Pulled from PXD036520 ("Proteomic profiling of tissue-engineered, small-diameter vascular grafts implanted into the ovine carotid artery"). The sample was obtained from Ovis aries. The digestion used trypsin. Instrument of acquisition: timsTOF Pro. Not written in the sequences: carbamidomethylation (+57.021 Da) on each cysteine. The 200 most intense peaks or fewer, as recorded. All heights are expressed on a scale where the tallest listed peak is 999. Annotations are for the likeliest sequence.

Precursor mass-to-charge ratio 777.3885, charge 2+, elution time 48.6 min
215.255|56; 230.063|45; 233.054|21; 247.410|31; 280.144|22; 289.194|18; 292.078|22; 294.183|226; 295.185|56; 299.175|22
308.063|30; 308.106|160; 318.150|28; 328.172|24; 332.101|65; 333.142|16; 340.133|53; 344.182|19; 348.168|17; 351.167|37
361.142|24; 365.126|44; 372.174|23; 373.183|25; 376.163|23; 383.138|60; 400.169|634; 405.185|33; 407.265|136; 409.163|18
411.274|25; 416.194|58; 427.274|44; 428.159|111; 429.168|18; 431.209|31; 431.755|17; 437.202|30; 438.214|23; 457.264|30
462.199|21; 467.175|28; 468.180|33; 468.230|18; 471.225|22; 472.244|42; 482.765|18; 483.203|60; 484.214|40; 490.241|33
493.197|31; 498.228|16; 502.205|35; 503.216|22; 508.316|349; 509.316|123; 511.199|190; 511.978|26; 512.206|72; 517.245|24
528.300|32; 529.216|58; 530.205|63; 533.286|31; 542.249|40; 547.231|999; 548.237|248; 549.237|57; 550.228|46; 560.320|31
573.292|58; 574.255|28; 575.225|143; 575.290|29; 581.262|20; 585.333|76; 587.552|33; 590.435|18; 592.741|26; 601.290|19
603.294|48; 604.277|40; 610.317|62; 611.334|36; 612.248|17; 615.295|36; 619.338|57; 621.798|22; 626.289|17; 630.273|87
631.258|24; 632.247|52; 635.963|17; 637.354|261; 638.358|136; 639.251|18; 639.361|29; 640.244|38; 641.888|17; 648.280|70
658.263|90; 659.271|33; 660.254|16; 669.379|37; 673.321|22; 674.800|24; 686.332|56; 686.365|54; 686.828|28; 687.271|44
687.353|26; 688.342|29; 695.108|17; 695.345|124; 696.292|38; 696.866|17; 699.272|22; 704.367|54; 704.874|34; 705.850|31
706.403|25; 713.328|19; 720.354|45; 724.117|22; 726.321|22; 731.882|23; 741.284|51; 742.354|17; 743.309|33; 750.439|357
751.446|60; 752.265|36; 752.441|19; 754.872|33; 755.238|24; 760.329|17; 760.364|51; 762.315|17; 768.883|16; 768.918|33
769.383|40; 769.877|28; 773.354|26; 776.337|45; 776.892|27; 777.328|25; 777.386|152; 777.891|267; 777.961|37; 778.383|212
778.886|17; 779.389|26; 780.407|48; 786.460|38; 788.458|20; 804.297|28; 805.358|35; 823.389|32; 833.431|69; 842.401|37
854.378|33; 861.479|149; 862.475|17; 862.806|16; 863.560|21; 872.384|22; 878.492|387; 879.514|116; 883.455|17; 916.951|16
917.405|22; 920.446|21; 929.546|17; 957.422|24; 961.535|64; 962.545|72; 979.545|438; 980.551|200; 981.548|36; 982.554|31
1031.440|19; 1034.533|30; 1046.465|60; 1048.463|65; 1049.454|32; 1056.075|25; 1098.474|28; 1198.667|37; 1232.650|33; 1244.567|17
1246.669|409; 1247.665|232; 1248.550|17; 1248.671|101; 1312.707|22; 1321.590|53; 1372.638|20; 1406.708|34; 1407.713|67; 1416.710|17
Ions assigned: y2 +FK = 294.183 | y3 +L = 407.265 | y4 +T = 508.316 | y5 +E = 637.354 | y6 +I = 750.439 | y7 +Q = 878.492 | y8 +T = 979.545 | y11 +N[-17.0265]GL = 1246.669 | y12 +C = 1406.708 | b2 +FC = 308.106 | b5 +N[-17.0265]GL = 575.225 | b8 +TQI = 917.405 | b9 +E = 1046.465 | y5-H2O = 619.338 | y7-NH3 = 861.479 | y8-H2O = 961.535 | y12-NH3++ = 695.345 | b6-H2O = 658.263 | a5 = 547.231 | parent-NH3++ = 768.883 | parent++ = 777.386 | int IET = 344.182 | int CN[-17.0265]GL = 428.159 | int IETL = 457.264 | y2 13C = 295.185 | y4 13C = 509.316 | a5 13C = 548.237 | a5 13C2 = 549.237 | y5 13C = 638.358 | y5 13C2 = 639.361 | b6-H2O 13C = 659.271 | y6 13C = 751.446 | parent++ 13C = 777.891 | y8-H2O 13C = 962.545 | y8 13C = 980.551 | y8 13C2 = 981.548 | y8 13C3 = 982.554 | y11 13C = 1247.665 | y11 13C2 = 1248.671
First choice: FCN[-17.0265]GLTQIETLFK
P(correct): 0.70
Alternatives: none close
Observed mass: 1552.762 Da